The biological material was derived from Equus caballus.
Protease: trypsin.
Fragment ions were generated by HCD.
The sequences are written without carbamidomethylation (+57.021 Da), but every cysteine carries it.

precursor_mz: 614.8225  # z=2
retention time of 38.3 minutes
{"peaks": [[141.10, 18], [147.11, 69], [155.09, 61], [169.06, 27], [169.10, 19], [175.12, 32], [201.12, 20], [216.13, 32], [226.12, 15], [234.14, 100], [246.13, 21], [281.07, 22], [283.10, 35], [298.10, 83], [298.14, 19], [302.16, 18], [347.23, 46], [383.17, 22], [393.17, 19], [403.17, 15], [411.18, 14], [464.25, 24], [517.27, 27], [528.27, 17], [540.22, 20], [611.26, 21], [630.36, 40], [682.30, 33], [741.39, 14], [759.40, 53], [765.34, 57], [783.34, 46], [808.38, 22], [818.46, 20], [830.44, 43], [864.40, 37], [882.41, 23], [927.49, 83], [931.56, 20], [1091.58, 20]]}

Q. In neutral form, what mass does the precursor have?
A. 1227.630 Da, which is the difference m/z − 1.00728 multiplied by 2.

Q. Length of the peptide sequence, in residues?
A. 11 residues in total.

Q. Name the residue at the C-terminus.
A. The residue is lysine (K).

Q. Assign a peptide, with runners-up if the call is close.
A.
  HCLEAATVLSK - firm

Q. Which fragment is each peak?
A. y2 (234.14), b2 (298.10), y1 (147.11), b7-H2O (765.34), y3 (347.23), b7 (783.34), b8-H2O (864.40), b6 (682.30), y2-H2O (216.13), b8 (882.41), b7-H2O^2 (383.17), b5 (611.26), y9 (931.56), b4 (540.22), int TV (201.12), y10 (1091.58), y8 (818.46), b3-H2O (393.17), int CLE (403.17), b3 (411.18)

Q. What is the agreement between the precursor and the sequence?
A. theoretical_mz=614.8214; error=+1.9 ppm.